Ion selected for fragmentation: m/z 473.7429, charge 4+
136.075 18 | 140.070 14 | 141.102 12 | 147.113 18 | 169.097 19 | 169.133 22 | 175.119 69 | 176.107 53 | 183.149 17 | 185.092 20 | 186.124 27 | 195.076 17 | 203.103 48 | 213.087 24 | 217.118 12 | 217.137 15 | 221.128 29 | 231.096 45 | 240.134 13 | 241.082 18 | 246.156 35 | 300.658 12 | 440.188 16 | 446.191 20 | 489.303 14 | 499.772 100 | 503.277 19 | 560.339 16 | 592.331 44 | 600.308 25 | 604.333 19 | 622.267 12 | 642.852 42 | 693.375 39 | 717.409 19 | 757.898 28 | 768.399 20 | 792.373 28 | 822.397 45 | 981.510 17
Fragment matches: 175.119 is y1 +R, 499.772 is y8²⁺, 592.331 is y10²⁺ +GK, 642.852 is y11²⁺ +T, 693.375 is y12²⁺ +T, 757.898 is y13²⁺ +E, 981.510 is y8-NH3, 221.128 is a2
Assignment: FTEETTGKPLQVDRDR
Assignment confidence: 0.90
Modifications: none | Formula: C80H130N24O29 | Theoretical neutral mass: 1890.9436 Da | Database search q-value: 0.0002 | Neutral mass: 1890.942 Da | Order not shown by the fragments: F1-E3, G7-K8, P9-D15

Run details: Enzyme used for proteolysis: trypsin. Instrument = Q Exactive; fragmentation = HCD.